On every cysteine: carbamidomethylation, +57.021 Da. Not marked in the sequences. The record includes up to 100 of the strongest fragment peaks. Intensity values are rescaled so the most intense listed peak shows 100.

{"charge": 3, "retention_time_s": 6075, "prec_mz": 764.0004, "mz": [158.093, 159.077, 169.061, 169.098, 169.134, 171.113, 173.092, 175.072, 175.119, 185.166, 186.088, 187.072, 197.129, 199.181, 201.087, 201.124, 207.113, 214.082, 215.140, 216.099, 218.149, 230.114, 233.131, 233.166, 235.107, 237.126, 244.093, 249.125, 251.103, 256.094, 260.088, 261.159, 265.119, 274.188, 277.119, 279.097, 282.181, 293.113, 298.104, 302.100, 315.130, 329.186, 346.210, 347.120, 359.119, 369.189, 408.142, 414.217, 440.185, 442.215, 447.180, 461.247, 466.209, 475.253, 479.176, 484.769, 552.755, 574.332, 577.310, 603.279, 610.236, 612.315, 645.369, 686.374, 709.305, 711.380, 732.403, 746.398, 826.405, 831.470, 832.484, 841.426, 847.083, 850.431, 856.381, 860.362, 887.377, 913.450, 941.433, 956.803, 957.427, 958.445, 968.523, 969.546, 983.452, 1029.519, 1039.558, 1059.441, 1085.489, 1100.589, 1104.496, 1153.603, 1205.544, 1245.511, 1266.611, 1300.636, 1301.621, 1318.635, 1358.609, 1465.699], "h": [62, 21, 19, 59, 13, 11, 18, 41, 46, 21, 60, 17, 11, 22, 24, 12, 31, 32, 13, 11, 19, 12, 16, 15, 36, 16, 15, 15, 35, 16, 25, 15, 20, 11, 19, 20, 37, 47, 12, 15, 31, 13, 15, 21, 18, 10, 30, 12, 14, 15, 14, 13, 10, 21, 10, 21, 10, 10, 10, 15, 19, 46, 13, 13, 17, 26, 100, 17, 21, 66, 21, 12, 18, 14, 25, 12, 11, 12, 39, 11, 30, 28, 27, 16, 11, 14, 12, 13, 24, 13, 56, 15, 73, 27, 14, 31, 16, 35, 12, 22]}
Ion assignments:
218.15	y2 +AK
346.21	y3 +Q
475.25	y4 +E
612.32	y5 +H
711.38	y6 +V
826.41	y7 +D
941.43	y8 +D
1104.50	y9 +Y
552.76	y9²⁺
1205.54	y10 +T
603.28	y10²⁺
1318.64	y11 +L
1465.70	y12 +F
175.07	b2 +SS
347.12	b4 +GD
201.12	y2-NH3
329.19	y3-NH3
1300.64	y11-H2O
214.08	b3-H2O
244.09	int. GDA
260.09	int. SGD
302.10	int. DAD
359.12	int. GDAD
408.14	int. DYE
440.19	int. YEF
466.21	int. HEQA
479.18	int. ADYE
Peptide matches:
* SSGDADYEFLTYDDVHEQAK: high
Elemental formula: C99H140N24O39; Share of listed intensity explained: 30%; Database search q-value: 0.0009; From protein: Long-chain-fatty-acid--CoA ligase (acs-5, Q9XWD1)

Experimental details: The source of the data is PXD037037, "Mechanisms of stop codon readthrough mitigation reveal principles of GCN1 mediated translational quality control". Species listed for the study: Caenorhabditis elegans and Homo sapiens. The proteins were cleaved with trypsin. Instrument: Q Exactive HF, HCD.